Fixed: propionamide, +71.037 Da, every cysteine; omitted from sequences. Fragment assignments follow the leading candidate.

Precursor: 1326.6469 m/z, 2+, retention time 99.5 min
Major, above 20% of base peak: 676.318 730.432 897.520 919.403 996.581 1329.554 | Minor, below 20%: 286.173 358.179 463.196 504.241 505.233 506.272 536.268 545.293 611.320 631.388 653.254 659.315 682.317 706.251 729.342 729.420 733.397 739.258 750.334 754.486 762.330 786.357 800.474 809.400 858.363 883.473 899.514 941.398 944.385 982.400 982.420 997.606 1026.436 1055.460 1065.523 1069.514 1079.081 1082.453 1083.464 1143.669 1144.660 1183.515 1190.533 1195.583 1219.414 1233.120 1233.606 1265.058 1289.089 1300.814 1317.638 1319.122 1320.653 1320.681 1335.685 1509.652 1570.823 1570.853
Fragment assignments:
y6: 729.420
y7 +A: 800.474
y8 +P: 897.520
y9 +V: 996.581
y10 +F: 1143.669
y13 +TYY: 1570.823
b7: 676.318
b9 +QD: 919.403
b10 +Y: 1082.453
b11 +T: 1183.515
b13 +YY: 1509.652
b8-18: 786.357
b12-17: 1329.554
p-18^2: 1317.638
Rank 1: TSASTDLQDYTYYFVPAPWLSVK (highly likely)
Theoretical neutral mass: 2651.2795 Da | From protein: AP-2 complex subunit alpha-2 (AP2A2, O94973) | Location: 238-260 | Cleavage: one end was not made by the enzyme | Residues whose order the peaks leave open: T1-L7, Q8-D9, P18-K23

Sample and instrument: Taxon: Homo sapiens. Sample conditions: material: cerebral cortex; clinical group: Alzheimer disease; extract: sarkosyl-insoluble fraction. The sample was digested using trypsin. For these measurements the instrument was timsTOF Pro.